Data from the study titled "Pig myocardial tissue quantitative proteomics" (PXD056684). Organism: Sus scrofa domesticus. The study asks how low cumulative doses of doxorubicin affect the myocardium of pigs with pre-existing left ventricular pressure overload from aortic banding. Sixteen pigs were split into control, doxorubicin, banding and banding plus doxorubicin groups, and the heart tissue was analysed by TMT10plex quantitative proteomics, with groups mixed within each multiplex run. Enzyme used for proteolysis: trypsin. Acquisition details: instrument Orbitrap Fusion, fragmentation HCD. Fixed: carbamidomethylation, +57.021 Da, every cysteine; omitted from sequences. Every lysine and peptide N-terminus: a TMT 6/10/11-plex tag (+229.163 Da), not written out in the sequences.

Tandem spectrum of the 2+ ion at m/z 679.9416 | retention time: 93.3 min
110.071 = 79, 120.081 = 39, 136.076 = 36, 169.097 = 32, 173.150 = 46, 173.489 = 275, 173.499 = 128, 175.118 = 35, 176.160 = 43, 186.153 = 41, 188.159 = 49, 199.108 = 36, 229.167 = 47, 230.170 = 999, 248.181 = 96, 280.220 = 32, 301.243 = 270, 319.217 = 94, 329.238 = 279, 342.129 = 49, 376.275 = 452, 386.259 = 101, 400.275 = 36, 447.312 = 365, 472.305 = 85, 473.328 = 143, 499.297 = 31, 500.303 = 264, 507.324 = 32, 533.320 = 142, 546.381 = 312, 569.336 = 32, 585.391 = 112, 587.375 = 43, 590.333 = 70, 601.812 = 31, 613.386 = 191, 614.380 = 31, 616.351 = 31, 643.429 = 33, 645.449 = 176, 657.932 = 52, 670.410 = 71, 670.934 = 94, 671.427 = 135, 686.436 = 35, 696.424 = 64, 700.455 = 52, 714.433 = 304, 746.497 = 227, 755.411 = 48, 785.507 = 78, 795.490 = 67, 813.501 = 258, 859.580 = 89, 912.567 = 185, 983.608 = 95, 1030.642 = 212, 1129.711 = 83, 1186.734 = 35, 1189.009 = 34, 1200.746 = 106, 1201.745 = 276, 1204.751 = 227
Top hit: VGNLTVVAK (confidence 99%)
PTMs: only the fixed ones
Elemental formula: C56[13C]8H113N13[15N]2O16
Calculated monoisotopic mass: 1357.8699 Da
Precursor error: -0.9 ppm
Intensity explained: 66%
Bond coverage: 8 of 8
Order taken from the database: none
Annotated peaks: intact tag = 230.170, a1 = 301.243, b1 = 329.238, y1 = 376.275, b2 = 386.259, y2 = 447.312, a3 = 472.305, b3 = 500.303, y3 = 546.381, a4 = 585.391, b4 = 613.386, y4 = 645.449, p-H2O^2 = 670.934, p-NH3^2 = 671.427, a5 = 686.436, b5-H2O = 696.424, b5 = 714.433, y5 = 746.497, a6 = 785.507, b6-H2O = 795.490, b6 = 813.501, y6 = 859.580, b7 = 912.567, b8 = 983.608, y8 = 1030.642